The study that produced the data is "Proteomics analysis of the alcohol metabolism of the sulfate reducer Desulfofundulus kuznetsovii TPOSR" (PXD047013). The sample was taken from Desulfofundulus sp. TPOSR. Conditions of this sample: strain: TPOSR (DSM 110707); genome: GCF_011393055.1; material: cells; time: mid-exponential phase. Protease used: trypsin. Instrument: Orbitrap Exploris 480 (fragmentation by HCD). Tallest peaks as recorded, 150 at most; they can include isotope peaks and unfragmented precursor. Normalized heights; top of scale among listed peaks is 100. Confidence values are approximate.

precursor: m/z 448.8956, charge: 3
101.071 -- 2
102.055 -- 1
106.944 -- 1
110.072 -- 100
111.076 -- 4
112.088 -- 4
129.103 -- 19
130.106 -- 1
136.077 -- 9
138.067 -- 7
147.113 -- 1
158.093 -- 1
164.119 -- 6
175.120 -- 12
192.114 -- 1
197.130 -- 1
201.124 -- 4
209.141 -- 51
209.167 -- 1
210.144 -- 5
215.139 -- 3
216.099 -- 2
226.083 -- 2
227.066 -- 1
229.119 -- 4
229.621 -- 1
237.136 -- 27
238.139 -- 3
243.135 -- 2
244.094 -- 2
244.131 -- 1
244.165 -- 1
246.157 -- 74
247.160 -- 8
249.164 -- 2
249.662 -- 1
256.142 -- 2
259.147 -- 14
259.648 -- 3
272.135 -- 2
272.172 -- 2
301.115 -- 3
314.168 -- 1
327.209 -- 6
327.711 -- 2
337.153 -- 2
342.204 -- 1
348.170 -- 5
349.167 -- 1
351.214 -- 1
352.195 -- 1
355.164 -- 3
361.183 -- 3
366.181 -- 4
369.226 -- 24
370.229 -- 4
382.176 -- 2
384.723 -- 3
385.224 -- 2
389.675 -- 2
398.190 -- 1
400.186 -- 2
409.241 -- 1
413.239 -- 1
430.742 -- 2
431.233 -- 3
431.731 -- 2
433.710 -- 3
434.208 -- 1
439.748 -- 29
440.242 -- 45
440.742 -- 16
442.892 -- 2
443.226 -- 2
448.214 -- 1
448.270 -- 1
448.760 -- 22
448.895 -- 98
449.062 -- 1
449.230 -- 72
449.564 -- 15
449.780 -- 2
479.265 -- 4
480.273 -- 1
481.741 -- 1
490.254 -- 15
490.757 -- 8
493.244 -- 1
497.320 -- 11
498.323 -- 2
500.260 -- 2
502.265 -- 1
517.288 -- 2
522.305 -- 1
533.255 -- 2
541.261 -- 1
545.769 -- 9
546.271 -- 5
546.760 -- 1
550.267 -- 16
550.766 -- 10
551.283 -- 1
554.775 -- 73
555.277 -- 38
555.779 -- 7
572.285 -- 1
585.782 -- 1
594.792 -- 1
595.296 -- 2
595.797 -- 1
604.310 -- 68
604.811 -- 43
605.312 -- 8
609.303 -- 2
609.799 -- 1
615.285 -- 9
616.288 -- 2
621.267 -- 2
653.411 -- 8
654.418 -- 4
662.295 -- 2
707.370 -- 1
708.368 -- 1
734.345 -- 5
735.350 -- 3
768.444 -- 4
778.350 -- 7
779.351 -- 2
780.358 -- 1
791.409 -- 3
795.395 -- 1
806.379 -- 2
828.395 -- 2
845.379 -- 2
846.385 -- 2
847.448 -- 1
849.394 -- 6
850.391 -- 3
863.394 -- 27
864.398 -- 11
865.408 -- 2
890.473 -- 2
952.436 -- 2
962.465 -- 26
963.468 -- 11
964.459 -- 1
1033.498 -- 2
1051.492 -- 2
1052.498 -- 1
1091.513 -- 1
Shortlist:
- HVELAYDRDAR (almost certain)
Elemental formula: C57H89N19O19 | Calculated mass: 1343.6582 Da | Bonds covered: 9 of 10 | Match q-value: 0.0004 | From protein: Uncharacterized protein (SAMN02745219_02948, A0A1M6KQQ0) | Location: 40-50 | Measured neutral mass: 1343.665 Da | Peptide ends: one end was not made by the enzyme | Stretches of unproven order: Y6-D7
Peaks accounted for:
immonium E 102.06
immonium H 110.07
immonium H isotope 111.08
immonium R-17 112.09
immonium Y 136.08
y1-17 158.09
y1 175.12
internal-VE-28 201.12
a2 209.14
a2 isotope 210.14
internal-EL-28 215.14
internal-VE 229.12
b2 237.14
b2 isotope 238.14
internal-EL 243.14
y2 246.16
y2 isotope 247.16
y4(2+) 259.15
y4(2+) isotope 259.65
internal-DR 272.14
internal-VEL 342.20
b3-18 348.17
y3 361.18
b3 366.18
y6-17(2+) 389.68
y6(2+) 398.19
internal-VELA 413.24
y7(2+) 433.71
y7(2+) isotope 434.21
prec-18(3+) 442.89
prec-18(3+) isotope 443.23
prec(3+) 448.90
prec(3+) isotope 449.23
prec(3+) 2nd isotope 449.56
b4 479.27
b4 isotope 480.27
y8-17(2+) 481.74
y8(2+) 490.25
y8(2+) isotope 490.76
y4-17 500.26
y4 517.29
b9-18(2+) 541.26
y9-18(2+) 545.77
y9-18(2+) isotope 546.27
b9(2+) 550.27
b9(2+) isotope 550.77
y9(2+) 554.78
y9(2+) isotope 555.28
y9(2+) 2nd isotope 555.78
b10(2+) 585.78
y10-18(2+) 595.30
y10-18(2+) isotope 595.80
y10(2+) 604.31
y10(2+) isotope 604.81
y10(2+) 2nd isotope 605.31
y5-17 615.29
y5-17 isotope 616.29
y6-17 778.35
y6-17 isotope 779.35
y6-17 2nd isotope 780.36
b7 828.40
y7-17 849.39
y7-17 isotope 850.39
y8-17 962.47
y8-17 isotope 963.47
y9-17 1091.51